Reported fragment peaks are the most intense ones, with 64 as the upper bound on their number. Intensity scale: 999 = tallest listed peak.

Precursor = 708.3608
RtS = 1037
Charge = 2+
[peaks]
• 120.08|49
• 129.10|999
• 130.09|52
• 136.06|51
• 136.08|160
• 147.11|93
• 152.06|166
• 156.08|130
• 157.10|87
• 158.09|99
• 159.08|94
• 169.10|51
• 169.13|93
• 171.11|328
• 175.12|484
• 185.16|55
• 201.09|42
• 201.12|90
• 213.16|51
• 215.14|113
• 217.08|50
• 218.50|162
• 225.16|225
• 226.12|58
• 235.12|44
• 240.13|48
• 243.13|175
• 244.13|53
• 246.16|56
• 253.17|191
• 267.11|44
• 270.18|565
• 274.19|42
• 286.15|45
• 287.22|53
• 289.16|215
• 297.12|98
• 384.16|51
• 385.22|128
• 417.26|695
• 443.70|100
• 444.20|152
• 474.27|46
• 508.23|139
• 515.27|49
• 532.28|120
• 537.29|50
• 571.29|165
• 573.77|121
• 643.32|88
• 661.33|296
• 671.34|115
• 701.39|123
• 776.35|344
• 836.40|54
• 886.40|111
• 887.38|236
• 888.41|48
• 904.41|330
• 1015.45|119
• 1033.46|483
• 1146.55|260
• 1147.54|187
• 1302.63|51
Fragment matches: 175.12 [y1], 289.16 [y3], 417.26 [y4], 532.28 [y5], 661.33 [y6], 776.35 [y7], 904.41 [y8], 1033.46 [y9], 573.77 [y10^2], 1302.63 [y12], 171.11 [b2], 270.18 [b3], 158.09 [y1-NH3], 643.32 [y6-H2O], 886.40 [y8-H2O], 887.38 [y8-NH3], 443.70 [y8-H2O^2], 444.20 [y8-NH3^2], 508.23 [y9-H2O^2], 129.10 [int. GV-CO], 157.10 [int. GV], 185.16 [int. VL-CO], 213.16 [int. VL], 215.14 [int. LE-CO], 243.13 [int. LE], 244.13 [int. DK]
ID: IGVLEQDEDKGGR, probability 99%
Modifications: none
Formula: C58H98N18O23
Calculated mass: 1414.7052 Da
Cleavages seen: 11 of 12
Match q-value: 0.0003
Observed mass: 1414.707 Da

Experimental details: Sample conditions: organism: Alternaria alternata; material: resting conidia. Digestion enzyme: trypsin. Tandem mass spectra were obtained on Q Exactive.